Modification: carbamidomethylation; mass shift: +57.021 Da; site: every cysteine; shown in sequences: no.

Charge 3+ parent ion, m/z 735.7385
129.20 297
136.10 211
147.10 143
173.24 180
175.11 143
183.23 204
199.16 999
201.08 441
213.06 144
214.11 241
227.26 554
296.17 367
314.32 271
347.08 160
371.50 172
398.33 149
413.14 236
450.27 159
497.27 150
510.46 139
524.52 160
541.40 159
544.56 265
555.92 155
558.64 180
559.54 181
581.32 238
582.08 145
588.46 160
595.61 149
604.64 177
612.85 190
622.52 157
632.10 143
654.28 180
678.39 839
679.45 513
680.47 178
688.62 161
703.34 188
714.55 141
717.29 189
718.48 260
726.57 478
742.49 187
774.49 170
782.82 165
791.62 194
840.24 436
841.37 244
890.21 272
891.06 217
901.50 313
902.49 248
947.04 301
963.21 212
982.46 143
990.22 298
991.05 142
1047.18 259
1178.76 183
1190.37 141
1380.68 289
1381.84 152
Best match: LLSLVDLASDDSGKIPYASIK
Posterior probability: 0.99
Theoretical neutral mass: 2204.1940 Da; Mass error: -0.2 ppm; Precursor neutral mass: 2204.194 Da
Identified fragments: {"147.10": "y(1)", "347.08": "y(3)", "581.32": "y(5)", "678.39": "y(6)", "1178.76": "y(11)", "1380.68": "y(13)", "726.57": "y(14)^2+", "782.82": "y(15)^2+", "840.24": "y(16)^2+", "890.21": "y(17)^2+", "990.22": "y(19)^2+", "227.26": "b(2)", "314.32": "b(3)", "129.20": "y(1)-H2O", "901.50": "y(8)-H2O", "296.17": "b(3)-H2O", "199.16": "a(2)", "136.10": "Imm-Y", "1381.84": "y(13) iso1"}

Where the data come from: Sample organism: Arabidopsis thaliana. Sample conditions: treatment: CLE45 peptide; material: seedlings; dose: 20 nM; time: 2 h treatment; extract: anti-GFP immunoprecipitate, MAKR5 gel band 60-100 kDa. Proteins were proteolysed with trypsin. Instrument: Orbitrap Fusion. The fragment scans are low resolution (about ±0.5 m/z).